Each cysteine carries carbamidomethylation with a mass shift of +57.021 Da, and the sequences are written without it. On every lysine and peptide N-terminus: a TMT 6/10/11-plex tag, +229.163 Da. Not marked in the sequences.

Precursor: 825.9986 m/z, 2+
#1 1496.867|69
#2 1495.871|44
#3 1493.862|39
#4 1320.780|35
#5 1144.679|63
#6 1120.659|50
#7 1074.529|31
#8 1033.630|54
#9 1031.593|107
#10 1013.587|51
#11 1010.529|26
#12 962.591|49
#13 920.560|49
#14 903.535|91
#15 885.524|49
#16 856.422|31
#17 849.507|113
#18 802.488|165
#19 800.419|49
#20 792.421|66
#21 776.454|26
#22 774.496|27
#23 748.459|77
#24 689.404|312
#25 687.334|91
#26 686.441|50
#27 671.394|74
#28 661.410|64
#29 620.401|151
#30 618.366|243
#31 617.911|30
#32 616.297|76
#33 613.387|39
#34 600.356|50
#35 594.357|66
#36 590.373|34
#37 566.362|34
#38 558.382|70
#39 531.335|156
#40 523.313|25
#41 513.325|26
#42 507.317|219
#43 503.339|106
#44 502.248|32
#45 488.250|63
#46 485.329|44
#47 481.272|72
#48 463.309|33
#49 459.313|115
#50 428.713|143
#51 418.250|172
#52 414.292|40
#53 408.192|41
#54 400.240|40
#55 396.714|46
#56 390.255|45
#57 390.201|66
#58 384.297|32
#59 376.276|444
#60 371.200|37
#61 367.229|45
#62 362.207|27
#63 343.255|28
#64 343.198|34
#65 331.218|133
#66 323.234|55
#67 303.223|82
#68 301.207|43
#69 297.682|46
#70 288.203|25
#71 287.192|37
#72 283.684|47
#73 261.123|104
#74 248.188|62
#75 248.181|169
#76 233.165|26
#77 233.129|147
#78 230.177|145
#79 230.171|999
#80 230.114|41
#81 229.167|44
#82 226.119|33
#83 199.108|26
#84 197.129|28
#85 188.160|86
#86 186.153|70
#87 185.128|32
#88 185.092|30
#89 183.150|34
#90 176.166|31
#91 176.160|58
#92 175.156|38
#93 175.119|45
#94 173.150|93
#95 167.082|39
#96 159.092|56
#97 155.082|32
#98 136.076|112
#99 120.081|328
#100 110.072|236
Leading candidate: TSLSALTQLMK
Confidence: very strong
Mods: only the fixed ones
Formula: C67[13C]8H133N15[15N]2O21S
Calculated monoisotopic mass: 1649.9792 Da
Precursor error: +2.1 ppm
Cleavages seen: 10 of 10
Neutral mass: 1649.983 Da
Stretches of unproven order: none
Interpreted peaks:
230.17,tag ion
376.28,y1
689.40,b5
618.37,b4
507.32,y2
418.25,b2
802.49,b6
531.34,b3
620.40,y3
331.22,b1
849.51,y5
1031.59,b8
503.34,a3
903.54,b7
303.22,a1
748.46,y4
671.39,b5-H2O
661.41,a5
1144.68,b9
1033.63,y7
1013.59,b8-H2O
1120.66,y8
600.36,b4-H2O
885.52,b7-H2O
962.59,y6
390.26,a2
400.24,b2-H2O
1320.78,y10
343.20,int LTQ
590.37,a4
774.50,a6
513.33,b3-H2O

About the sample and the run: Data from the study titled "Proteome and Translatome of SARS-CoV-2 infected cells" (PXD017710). The sample is from Homo sapiens. The sample: run type: fraction series; material: cells; fraction: 8. Proteolysis: trypsin. Tandem mass spectra were obtained on Q Exactive HF by means of HCD fragmentation.